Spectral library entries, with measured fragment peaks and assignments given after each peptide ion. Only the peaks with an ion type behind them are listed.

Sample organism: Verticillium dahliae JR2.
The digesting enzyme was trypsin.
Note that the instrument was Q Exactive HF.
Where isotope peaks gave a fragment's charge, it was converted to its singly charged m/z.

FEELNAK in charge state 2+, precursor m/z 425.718
84.045, 2.0 = imm E-18
84.081, 6.6 = imm K-17
86.097, 7.5 = imm L/I
102.055, 5.9 = imm E
120.081, 100.0 = imm F
129.102, 8.7 = y1-18
130.086, 4.2 = y1-17
147.113, 6.0 = y1
200.140, 1.2 = y2-18
215.139, 1.1 = internal-EL-28
218.151, 9.0 = y2
225.123, 1.1 = internal-EL-18
228.134, 3.6 = internal-LN
243.133, 1.1 = internal-EL
249.123, 30.2 = a2
277.119, 8.4 = b2
315.167, 1.8 = y3-17
332.192, 10.1 = y3
339.167, 2.0 = internal-ELN-18
357.177, 4.3 = internal-ELN
445.279, 6.8 = y4
556.311, 4.2 = y5-18
574.321, 21.7 = y5
685.348, 1.8 = y6-18
703.364, 10.2 = y6
Estimated confidence: 99%

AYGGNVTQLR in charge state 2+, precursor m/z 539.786
84.045, 2.2 = imm Q-17
86.097, 11.6 = imm L/I
87.056, 2.5 = imm N
101.071, 1.2 = imm Q
115.050, 1.0 = internal-GG
136.076, 83.9 = imm Y
158.092, 2.1 = y1-17
175.119, 14.4 = y1
207.113, 98.1 = a2
221.092, 4.2 = internal-YG
229.093, 4.4 = internal-GGN
230.113, 1.9 = internal-TQ
235.107, 17.3 = b2
271.176, 2.7 = y2-17
278.113, 1.2 = internal-YGG
288.203, 5.4 = y2
292.129, 3.3 = b3
328.161, 2.0 = internal-GGNV
416.260, 6.3 = y3
446.167, 2.4 = b5-17
500.282, 1.1 = y4-17
517.310, 36.0 = y4
616.379, 13.1 = y5
730.422, 6.8 = y6
787.443, 16.7 = y7
827.437, 2.9 = y8-17
844.464, 100.0 = y8
Estimated confidence: 99%